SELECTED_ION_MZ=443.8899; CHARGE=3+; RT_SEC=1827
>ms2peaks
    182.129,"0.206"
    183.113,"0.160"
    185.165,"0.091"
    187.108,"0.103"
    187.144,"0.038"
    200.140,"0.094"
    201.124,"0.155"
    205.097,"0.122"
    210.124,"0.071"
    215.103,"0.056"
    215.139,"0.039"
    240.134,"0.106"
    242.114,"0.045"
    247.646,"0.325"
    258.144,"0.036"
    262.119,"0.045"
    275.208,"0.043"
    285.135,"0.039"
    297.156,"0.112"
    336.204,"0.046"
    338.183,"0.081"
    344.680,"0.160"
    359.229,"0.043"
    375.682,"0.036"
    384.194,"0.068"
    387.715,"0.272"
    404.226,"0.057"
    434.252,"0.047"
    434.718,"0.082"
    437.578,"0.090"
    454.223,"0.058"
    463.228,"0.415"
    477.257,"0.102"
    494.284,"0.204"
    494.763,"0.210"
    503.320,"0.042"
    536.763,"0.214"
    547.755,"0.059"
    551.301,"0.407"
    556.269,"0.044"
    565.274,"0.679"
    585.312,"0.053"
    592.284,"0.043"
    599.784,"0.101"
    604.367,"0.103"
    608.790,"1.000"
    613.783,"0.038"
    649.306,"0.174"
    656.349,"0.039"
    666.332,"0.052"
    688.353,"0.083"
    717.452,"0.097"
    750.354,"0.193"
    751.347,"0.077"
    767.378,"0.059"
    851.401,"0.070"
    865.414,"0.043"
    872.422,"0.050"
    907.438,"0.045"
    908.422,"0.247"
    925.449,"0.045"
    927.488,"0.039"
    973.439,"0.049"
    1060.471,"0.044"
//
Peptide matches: {"LSGFGTTGDYRR": "99%"}
Molecular formula: C57H88N18O19
Matched intensity: 61%
Cleavages seen: 8 of 11
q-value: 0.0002
Protein match: Amine oxidase domain-containing protein (CT1357, Q8KCQ6)
Location: 403-414
Marked peaks: y11^2 (608.790), y10^2 (565.274), y8^2 (463.228), y3^2 (247.646), y8-NH3 (908.422), y9^2 (536.763), y3 (494.284), y6-NH3 (750.354), y5-NH3 (649.306), b2-H2O (183.113), b2 (201.124), int GF (205.097), b3-H2O (240.134), y3-NH3 (477.257), y11-H2O^2 (599.784), y7^2 (434.718), y7-NH3 (851.401), y6^2 (384.194), y6 (767.378), y8-H2O^2 (454.223), y5 (666.332), int GFG (262.119), y8-H2O (907.438), y8 (925.449), y10-H2O^2 (556.269), y4-NH3 (592.284), y6-NH3^2 (375.682), b3 (258.144)

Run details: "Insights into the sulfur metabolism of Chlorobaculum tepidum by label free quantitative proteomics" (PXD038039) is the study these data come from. Sample organism: Chlorobaculum tepidum TLS. The sample: material: extracellular sulfur globules; time: 40 hours post incubation. Cleavage enzyme: trypsin. Note that fragmentation was by HCD.